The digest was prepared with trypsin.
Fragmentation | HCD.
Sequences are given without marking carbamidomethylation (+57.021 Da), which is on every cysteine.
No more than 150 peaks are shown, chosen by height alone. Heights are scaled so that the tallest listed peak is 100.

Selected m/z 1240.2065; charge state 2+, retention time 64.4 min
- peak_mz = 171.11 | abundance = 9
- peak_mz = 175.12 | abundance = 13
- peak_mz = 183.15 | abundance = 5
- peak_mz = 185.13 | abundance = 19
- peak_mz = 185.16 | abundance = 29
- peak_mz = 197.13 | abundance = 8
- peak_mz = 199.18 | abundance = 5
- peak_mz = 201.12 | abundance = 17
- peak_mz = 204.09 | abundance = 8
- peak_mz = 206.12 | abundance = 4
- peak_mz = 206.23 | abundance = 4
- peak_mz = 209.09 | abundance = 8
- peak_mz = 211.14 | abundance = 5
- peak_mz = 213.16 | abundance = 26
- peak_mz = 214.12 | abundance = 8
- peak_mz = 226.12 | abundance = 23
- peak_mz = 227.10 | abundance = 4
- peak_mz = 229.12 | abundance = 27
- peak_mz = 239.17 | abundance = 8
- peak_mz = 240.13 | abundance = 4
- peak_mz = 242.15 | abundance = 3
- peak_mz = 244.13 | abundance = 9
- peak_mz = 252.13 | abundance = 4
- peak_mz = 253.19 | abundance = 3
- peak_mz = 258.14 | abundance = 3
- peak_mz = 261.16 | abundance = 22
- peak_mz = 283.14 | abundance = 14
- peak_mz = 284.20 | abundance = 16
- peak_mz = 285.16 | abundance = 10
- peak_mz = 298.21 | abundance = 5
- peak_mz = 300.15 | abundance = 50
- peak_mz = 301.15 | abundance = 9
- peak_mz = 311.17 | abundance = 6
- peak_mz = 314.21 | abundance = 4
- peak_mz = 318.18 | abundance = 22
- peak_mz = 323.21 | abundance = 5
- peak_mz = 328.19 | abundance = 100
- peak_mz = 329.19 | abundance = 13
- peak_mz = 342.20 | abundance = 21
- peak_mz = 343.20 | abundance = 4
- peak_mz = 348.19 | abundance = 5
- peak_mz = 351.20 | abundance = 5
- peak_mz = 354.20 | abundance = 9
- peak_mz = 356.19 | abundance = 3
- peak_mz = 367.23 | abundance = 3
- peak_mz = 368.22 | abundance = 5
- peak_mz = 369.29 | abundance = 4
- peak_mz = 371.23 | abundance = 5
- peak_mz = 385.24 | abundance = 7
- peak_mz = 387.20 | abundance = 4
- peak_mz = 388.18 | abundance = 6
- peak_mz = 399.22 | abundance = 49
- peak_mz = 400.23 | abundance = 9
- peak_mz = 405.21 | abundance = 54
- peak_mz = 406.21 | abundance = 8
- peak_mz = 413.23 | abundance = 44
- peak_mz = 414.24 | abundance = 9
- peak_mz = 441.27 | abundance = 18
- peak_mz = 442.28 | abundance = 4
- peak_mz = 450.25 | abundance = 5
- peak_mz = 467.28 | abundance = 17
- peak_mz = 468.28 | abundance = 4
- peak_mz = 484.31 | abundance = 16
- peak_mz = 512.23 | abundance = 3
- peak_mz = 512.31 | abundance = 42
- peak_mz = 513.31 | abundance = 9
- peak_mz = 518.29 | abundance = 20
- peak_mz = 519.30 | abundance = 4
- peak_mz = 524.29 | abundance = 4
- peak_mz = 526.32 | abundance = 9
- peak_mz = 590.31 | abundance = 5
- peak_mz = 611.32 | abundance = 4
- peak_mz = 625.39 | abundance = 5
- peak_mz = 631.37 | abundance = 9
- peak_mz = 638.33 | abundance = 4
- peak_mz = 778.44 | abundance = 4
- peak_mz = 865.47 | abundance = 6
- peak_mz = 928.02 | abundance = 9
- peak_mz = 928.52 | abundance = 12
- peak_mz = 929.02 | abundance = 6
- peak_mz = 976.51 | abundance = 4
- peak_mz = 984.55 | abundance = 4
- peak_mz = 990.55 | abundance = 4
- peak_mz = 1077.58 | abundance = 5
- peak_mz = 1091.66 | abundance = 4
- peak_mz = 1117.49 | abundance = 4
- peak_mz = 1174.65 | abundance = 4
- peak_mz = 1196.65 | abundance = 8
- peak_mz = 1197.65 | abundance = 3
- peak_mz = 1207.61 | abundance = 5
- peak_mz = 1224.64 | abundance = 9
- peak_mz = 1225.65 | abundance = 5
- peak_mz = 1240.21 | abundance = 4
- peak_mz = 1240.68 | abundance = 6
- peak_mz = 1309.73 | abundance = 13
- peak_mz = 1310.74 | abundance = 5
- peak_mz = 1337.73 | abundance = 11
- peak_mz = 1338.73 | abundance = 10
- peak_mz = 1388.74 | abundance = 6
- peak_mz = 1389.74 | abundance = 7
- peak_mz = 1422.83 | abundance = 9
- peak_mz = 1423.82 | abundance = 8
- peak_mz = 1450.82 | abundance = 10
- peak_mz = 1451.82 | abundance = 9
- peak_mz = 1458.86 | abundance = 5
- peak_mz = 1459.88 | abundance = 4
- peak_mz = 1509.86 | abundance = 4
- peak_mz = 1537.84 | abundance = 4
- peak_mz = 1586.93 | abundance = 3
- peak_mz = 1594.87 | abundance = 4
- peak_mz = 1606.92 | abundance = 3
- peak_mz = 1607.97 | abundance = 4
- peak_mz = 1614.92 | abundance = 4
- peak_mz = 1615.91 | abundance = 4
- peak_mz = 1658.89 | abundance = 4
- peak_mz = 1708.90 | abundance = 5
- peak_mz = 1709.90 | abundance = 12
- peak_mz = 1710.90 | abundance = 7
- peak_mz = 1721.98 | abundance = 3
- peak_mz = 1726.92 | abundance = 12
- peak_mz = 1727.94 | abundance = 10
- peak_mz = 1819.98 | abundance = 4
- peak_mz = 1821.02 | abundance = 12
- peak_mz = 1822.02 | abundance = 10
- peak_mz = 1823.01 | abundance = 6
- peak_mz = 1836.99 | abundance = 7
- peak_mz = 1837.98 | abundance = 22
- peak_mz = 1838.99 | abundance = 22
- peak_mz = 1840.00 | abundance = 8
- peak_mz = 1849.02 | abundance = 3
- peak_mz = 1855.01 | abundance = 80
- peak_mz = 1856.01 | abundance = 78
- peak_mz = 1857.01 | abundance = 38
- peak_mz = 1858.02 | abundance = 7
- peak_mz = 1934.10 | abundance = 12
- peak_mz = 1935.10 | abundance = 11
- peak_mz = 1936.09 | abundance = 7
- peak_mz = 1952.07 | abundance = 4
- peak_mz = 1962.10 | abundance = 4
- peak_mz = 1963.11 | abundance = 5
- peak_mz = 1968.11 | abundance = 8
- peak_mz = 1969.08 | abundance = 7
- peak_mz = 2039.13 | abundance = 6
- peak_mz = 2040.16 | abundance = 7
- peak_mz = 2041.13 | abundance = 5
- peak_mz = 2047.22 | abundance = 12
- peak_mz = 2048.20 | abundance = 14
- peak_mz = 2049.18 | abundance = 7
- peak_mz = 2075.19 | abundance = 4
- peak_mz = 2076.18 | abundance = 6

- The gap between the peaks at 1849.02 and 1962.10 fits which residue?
  Spacing 113.08 -> leucine or isoleucine (L/I), residue mass 113.08.

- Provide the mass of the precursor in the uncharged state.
  2478.398 Da, where the mass equals 2 times (m/z − 1.00728).

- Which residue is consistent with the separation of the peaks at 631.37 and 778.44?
  Observed 147.07, residue mass 147.07, matched to phenylalanine (F).

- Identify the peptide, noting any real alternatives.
  VLDLAIPVNRPGQLQSFLLSGNK 99%

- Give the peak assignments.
  183.15: int. IP-CO
185.13: int. LA
185.16: a2
197.13: int. PV
201.12: int. LS
211.14: int. IP
213.16: b2
214.12: int. VN
229.12: int. LD
240.13: int. LSG-H2O
242.15: int. QL
244.13: y2-NH3
258.14: int. LSG
261.16: y2
283.14: int. PGQ
298.21: int. LAI
300.15: int. DLA
301.15: y3-NH3
311.17: int. PVN
314.21: int. LLS
318.18: y3
328.19: b3
329.19: b3 isotope
342.20: int. LDL
343.20: int. LDL isotope
348.19: int. SFL
371.23: int. LLSG
387.20: y4-H2O
388.18: y4-NH3
405.21: y4
406.21: y4 isotope
441.27: b4
442.28: b4 isotope
484.31: a5
512.31: b5
513.31: b5 isotope
518.29: y5
519.30: y5 isotope
611.32: int. PGQLQS
625.39: b6
631.37: y6
778.44: y7
865.47: y8
928.02: y17^2
928.52: y17^2 isotope
929.02: y17^2 2nd isotope
976.51: y9-NH3
984.55: y18^2
1091.66: b10
1388.74: y13
1389.74: y13 isotope
1586.93: a15
1614.92: b15
1615.91: b15 isotope
1658.89: y15
1836.99: y17-H2O
1837.98: y17-NH3
1838.99: y17-NH3 isotope
1840.00: y17-NH3 2nd isotope
1849.02: b17
1855.01: y17
1856.01: y17 isotope
1857.01: y17 2nd isotope
1858.02: y17 3rd isotope
1962.10: b18
1963.11: b18 isotope
1968.11: y18
2039.13: y19
2075.19: b19
2076.18: b19 isotope

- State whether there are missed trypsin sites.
  No.

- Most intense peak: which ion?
  The signal at m/z 328.19 corresponds to b3, namely the first 3 residues (VLD), charge 1+.

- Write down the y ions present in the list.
  y2, y3, y4, y5, y6, y7, y8, y13, y15, y17, y18 and y19.